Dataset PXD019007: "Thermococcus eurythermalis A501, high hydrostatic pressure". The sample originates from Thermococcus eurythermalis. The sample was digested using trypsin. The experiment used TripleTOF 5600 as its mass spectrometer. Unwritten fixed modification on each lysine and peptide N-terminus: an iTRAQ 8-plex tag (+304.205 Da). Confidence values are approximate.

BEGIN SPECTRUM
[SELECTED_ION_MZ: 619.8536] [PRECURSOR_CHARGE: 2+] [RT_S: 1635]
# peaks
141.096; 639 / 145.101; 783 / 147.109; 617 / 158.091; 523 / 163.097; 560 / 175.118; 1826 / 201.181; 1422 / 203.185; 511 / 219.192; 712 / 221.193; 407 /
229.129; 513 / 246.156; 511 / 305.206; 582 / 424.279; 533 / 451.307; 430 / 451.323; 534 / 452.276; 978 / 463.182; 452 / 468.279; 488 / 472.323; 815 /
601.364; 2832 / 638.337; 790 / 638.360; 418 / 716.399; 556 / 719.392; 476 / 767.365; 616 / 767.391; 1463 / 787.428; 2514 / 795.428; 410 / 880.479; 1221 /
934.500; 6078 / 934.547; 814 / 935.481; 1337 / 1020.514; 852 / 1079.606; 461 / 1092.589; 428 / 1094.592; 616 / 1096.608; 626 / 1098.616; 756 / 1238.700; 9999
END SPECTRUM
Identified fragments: [(175.118, "y1"), (246.156, "y2"), (472.323, "y4"), (601.364, "y5"), (716.399, "y6"), (787.428, "y7"), (452.276, "b1"), (638.337, "b3"), (767.391, "b4"), (880.479, "b5"), (158.091, "y1-17"), (229.129, "y2-17"), (424.279, "a1"), (1238.700, "parent")]
Possible identities:
1. FADEIIAR | 99%
PTMs: only the fixed ones; Elemental formula: C49[13C]7H91N14[15N]O16; Precursor mass error: -3.8 ppm; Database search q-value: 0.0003; Protein's organism: Thermococcus eurythermalis; Precursor neutral mass: 1237.693 Da; Order taken from the database: none